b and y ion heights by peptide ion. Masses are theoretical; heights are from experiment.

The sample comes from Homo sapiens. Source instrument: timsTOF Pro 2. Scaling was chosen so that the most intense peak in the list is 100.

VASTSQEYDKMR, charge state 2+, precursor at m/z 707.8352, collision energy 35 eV
[1157.526, 100] y9
[841.387, 84] y6
[434.254, 74] y3
[359.193, 63] b4
[969.446, 59] y7
[712.345, 57] y5
[1315.595, 56] y11
[1244.558, 54] y10
[574.283, 52] b6
[703.326, 52] b7
[1056.478, 40] y8

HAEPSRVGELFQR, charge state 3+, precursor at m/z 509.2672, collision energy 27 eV
[694.868, 100] y12^2+
[594.828, 48] y10^2+
[339.670, 35] b6^2+
[659.349, 33] y11^2+
[563.330, 31] y4
[209.103, 30] b2
[450.246, 24] y3
[612.312, 22] b11^2+
[482.236, 21] b9^2+
[963.464, 20] b9
[749.394, 20] y6
[546.301, 18] y9^2+
[692.373, 17] y5
[678.332, 14] b6
[435.199, 13] b4
[538.778, 9] b10^2+
[1076.548, 8] b10
[848.462, 7] y7
[676.341, 3] b12^2+

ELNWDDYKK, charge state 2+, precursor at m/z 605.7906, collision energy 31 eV
[968.447, 100] y7
[553.298, 79] y4
[773.310, 58] b6
[438.271, 44] y3
[275.208, 43] y2
[243.134, 42] b2
[854.404, 39] y6
[357.177, 31] b3
[668.325, 26] y5

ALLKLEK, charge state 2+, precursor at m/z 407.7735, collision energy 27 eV
[630.419, 100] y5
[539.392, 37] b5
[517.334, 33] y4
[743.503, 25] y6
[389.239, 24] y3
[276.155, 18] y2
[298.213, 10] b3
[668.434, 4] b6

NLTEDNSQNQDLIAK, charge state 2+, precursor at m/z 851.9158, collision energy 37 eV
[929.505, 100] y8
[801.446, 86] y7
[774.326, 81] b7
[559.345, 60] y5
[329.182, 58] b3
[687.404, 54] y6
[218.150, 46] y2
[1016.537, 46] y9
[1485.682, 45] b13
[1245.607, 41] y11
[1016.428, 39] b9
[228.134, 34] b2
[1374.650, 30] y12
[573.251, 29] b5
[331.234, 29] y3
[1475.697, 28] y13
[1556.719, 28] b14
[1130.580, 26] y10
[444.318, 25] y4
[1372.598, 23] b12
[458.225, 23] b4
[1259.513, 21] b11
[687.294, 15] b6
[1144.487, 7] b10
[902.385, 6] b8